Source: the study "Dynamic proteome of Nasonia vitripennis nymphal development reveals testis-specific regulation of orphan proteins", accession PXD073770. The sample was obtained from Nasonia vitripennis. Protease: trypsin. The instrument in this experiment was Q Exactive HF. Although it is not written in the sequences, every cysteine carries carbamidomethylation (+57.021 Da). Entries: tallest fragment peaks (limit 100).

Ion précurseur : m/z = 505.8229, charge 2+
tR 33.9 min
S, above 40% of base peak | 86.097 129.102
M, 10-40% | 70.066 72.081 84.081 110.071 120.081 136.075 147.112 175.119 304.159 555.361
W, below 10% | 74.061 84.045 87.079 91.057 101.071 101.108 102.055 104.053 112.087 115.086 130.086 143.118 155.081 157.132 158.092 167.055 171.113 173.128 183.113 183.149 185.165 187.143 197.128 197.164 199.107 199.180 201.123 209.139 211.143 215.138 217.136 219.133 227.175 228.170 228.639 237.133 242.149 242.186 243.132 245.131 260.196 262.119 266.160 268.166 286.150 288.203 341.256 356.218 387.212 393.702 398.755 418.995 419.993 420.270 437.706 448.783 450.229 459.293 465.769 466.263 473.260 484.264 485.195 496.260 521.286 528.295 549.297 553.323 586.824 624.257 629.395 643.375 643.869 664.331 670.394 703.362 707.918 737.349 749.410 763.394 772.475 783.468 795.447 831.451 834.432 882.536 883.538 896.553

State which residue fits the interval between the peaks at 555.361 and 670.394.
The interval measures 115.033 and matches aspartate (D), residue mass 115.027.

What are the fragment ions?
175.119 y1 +R, 288.203 y2 +I, 555.361 y5 +PVA, 670.394 y6 +D, 783.468 y7 +I, 882.536 y8 +V, 228.170 b2 +KV, 341.256 b3 +I, 158.092 y1-NH3, 211.143 b2-NH3, 268.166 b5-H2O++, 101.108 a1, 70.066 immonium P, 72.081 immonium V, 84.081 immonium K-NH3, 86.097 immonium L/I, 112.087 immonium R-NH3, 883.538 y8 isotope

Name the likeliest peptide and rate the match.
KVIDPVAIR
Confidence: confident, 99%

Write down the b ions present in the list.
b2 and b3.

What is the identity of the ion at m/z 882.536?
The signal at m/z 882.536 corresponds to y8, namely the last 8 residues (VIDPVAIR), charge 1+.

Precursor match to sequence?
We calculate m/z 505.8215, so the error is +2.8 ppm.

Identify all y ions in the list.
y1, y2, y5, y6, y7 and y8.